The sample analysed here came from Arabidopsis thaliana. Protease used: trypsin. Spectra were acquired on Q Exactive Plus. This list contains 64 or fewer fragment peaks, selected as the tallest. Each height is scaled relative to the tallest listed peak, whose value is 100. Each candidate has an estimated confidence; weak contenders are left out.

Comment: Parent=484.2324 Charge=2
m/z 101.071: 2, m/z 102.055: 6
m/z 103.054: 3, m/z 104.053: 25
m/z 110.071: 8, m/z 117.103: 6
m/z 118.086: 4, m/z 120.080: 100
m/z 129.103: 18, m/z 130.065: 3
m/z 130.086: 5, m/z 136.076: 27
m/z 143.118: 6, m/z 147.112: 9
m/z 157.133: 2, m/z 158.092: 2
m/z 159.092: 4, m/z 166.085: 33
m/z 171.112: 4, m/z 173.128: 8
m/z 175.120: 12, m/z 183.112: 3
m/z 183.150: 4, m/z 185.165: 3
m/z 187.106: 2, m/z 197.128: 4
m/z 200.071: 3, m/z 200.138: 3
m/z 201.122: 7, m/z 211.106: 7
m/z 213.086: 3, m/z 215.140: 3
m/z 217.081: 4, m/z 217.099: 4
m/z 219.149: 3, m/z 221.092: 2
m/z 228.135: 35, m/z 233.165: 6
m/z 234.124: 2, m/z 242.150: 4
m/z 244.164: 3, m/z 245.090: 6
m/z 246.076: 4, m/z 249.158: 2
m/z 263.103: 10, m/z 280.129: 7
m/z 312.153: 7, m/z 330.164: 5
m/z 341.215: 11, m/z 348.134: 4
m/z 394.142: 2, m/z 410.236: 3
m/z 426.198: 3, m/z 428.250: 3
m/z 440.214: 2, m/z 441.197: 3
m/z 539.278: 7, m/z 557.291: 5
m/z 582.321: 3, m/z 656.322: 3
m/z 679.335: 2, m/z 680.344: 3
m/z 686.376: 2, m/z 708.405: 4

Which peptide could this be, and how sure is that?
VQLSEMNF (prob. 99%)

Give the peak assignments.
m/z 166.09: y1 +F
m/z 280.13: y2 +N
m/z 228.14: b2 +VQ
m/z 341.22: b3 +L
m/z 428.25: b4 +S
m/z 557.29: b5 +E
m/z 263.10: y2-NH3
m/z 394.14: y3-NH3
m/z 211.11: b2-NH3
m/z 410.24: b4-H2O
m/z 539.28: b5-H2O
m/z 200.14: a2
m/z 173.13: internal LS-CO
m/z 183.11: internal LS-H2O
m/z 201.12: internal LS
m/z 217.08: internal SE
m/z 242.15: internal QL
m/z 312.15: internal LSE-H2O
m/z 330.16: internal LSE
m/z 101.07: immonium Q
m/z 102.06: immonium E
m/z 104.05: immonium M
m/z 120.08: immonium F

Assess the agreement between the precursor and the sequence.
The calculated value is m/z 484.2313, and the resulting error is +2.3 ppm.

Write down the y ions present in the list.
y1 and y2.

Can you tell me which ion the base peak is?
m/z 120.080 corresponds to immonium F, i.e. the immonium ion of phenylalanine.